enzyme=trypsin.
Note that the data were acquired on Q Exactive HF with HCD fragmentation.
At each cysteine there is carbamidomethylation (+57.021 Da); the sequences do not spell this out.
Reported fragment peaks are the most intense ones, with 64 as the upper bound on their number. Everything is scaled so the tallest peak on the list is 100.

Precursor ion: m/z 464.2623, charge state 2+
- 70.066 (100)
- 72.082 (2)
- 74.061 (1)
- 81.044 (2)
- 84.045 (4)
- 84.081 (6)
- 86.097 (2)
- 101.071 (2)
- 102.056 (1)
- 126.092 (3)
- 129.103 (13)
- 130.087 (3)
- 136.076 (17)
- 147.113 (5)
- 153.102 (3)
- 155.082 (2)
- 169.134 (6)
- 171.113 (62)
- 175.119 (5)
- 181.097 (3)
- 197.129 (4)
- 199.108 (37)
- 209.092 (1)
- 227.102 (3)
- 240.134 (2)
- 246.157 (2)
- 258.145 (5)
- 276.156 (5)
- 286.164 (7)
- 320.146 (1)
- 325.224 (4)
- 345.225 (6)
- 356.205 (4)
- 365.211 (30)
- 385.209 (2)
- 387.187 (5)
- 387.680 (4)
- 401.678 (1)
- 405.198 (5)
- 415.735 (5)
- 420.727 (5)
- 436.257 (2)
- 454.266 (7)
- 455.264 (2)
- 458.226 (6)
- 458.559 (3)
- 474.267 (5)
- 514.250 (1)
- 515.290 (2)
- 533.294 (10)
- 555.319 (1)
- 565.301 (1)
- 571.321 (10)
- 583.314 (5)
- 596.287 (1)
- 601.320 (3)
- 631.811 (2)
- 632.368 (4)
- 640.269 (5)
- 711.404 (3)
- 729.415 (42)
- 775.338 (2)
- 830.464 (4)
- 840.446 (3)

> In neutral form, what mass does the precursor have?
926.510 Da, which is the difference m/z − 1.00728 multiplied by 2.

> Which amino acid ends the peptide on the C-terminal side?
Lysine (K)

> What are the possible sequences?
PTPVKEEK
Certainty: 99%
Also possible: none

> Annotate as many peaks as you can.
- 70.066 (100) immonium P
- 72.082 (2) immonium V
- 74.061 (1) immonium T
- 81.044 (2) unknown
- 84.045 (4) immonium E-H2O
- 84.081 (6) immonium K-NH3
- 86.097 (2) unknown
- 101.071 (2) unknown
- 102.056 (1) immonium E
- 126.092 (3) unknown
- 129.103 (13) y1-H2O
- 130.087 (3) y1-NH3
- 136.076 (17) unknown
- 147.113 (5) y1
- 153.102 (3) unknown
- 155.082 (2) unknown
- 169.134 (6) internal-PV-CO
- 171.113 (62) a2
- 175.119 (5) unknown
- 181.097 (3) b2-H2O
- 197.129 (4) internal-PV
- 199.108 (37) b2
- 209.092 (1) unknown
- 227.102 (3) unknown
- 240.134 (2) unknown
- 246.157 (2) unknown
- 258.145 (5) y2-H2O
- 276.156 (5) y2
- 286.164 (7) unknown
- 320.146 (1) unknown
- 325.224 (4) internal-PVK
- 345.225 (6) unknown
- 356.205 (4) y6-H2O^2
- 365.211 (30) y6^2
- 385.209 (2) unknown
- 387.187 (5) y3-H2O
- 387.680 (4) unknown
- 401.678 (1) unknown
- 405.198 (5) y3
- 415.735 (5) y7^2
- 420.727 (5) unknown
- 436.257 (2) unknown
- 454.266 (7) internal-PVKE
- 455.264 (2) unknown
- 458.226 (6) unknown
- 458.559 (3) unknown
- 474.267 (5) unknown
- 514.250 (1) unknown
- 515.290 (2) unknown
- 533.294 (10) y4
- 555.319 (1) unknown
- 565.301 (1) unknown
- 571.321 (10) unknown
- 583.314 (5) unknown
- 596.287 (1) unknown
- 601.320 (3) unknown
- 631.811 (2) unknown
- 632.368 (4) y5
- 640.269 (5) unknown
- 711.404 (3) y6-H2O
- 729.415 (42) y6
- 775.338 (2) unknown
- 830.464 (4) y7
- 840.446 (3) unknown

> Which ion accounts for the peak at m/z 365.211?
That's y6^2 at m/z 365.211, in other words the last 6 residues (PVKEEK), charge 2+.

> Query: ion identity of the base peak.
m/z 70.066 is due to immonium P, that is, the immonium ion of proline.

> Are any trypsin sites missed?
Cleavage was missed after K5, for a total of 1.